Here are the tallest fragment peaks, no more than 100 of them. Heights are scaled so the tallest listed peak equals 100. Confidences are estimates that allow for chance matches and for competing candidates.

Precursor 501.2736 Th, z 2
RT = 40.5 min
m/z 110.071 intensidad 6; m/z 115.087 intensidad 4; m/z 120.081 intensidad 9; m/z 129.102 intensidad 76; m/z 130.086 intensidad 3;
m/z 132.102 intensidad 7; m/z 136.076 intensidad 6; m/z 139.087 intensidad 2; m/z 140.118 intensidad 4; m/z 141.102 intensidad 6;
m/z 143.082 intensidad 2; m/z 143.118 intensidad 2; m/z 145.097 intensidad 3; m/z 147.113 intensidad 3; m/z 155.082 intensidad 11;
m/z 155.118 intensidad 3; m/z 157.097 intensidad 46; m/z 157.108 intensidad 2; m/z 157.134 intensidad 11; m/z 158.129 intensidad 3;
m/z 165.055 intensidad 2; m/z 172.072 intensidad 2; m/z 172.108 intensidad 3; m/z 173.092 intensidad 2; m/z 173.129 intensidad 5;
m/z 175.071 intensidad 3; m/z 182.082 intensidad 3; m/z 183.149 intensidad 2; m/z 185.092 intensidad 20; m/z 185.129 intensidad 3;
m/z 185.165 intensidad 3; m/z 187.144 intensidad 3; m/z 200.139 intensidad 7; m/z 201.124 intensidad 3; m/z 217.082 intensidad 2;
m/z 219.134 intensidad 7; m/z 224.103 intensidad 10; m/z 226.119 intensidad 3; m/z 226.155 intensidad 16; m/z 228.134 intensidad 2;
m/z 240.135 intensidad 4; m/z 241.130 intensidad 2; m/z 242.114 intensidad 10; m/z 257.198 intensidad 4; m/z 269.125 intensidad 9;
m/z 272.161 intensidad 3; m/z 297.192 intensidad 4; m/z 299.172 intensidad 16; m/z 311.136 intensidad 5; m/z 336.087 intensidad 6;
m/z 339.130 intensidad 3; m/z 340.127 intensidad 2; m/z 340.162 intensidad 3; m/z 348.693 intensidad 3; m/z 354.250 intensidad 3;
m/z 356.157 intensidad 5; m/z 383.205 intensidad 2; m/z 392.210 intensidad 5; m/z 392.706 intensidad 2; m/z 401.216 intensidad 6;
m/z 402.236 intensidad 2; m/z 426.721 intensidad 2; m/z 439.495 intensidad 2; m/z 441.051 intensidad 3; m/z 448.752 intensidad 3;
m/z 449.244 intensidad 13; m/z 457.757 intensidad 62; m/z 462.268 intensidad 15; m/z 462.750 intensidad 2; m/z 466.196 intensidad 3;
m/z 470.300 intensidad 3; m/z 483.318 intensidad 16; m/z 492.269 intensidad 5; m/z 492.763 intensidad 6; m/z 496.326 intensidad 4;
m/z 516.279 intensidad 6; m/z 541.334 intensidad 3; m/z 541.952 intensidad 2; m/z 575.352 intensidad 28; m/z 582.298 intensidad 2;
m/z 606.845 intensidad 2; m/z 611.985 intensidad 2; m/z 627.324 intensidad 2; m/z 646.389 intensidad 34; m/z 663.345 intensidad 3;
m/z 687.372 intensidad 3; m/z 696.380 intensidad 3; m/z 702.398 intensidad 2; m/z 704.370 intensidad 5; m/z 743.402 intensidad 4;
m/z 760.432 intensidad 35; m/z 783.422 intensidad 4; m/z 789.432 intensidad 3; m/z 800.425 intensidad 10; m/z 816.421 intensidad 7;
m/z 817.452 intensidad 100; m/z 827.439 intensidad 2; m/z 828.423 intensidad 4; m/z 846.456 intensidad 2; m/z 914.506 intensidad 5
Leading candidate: SPGNALRSSL, confident
Error: +2.5 ppm
Share of listed intensity explained: 61%
Bond coverage: 9 of 9
Residues the ladder does not order: none
Matched peaks: 132.10 y1; 155.08 int PG; 157.10 a2; 157.13 int AL-CO; 172.07 int GN; 175.07 int SS; 185.09 b2; 185.13 int AL; 201.12 y2-H2O; 219.13 y2; 224.10 b3-H2O; 242.11 b3; 269.13 int PGN; 299.17 int NAL; 339.13 b4-NH3; 340.16 int PGNA; 348.69 b7 2+; 356.16 b4; 383.21 b8-H2O 2+; 392.21 b8 2+; 426.72 b9-H2O 2+; 448.75 y9-H2O 2+; 449.24 y9-NH3 2+; 457.76 y9 2+; 462.27 y4; 492.27 parent-H2O 2+; 492.76 parent-NH3 2+; 575.35 y5; 646.39 y6; 696.38 b7; 743.40 y7-NH3; 760.43 y7; 800.43 y8-NH3; 817.45 y8; 914.51 y9

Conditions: The sample was taken from Homo sapiens. The study asks whether HLA class I presents immunogenic cryptic peptides from noncoding genomic regions in ovarian cancer. HLA-I immunopeptidomics combined with RNA sequencing was applied to five metastatic ovarian tumors, and prioritized cryptic peptides were tested for stimulation of autologous CD8+ T cells. Sample conditions: clinical group: metastatic ovarian cancer; extract: HLA class I immunopeptidome. No enzymatic digestion preceded the measurement of these peptides. Acquired on Orbitrap Eclipse with HCD.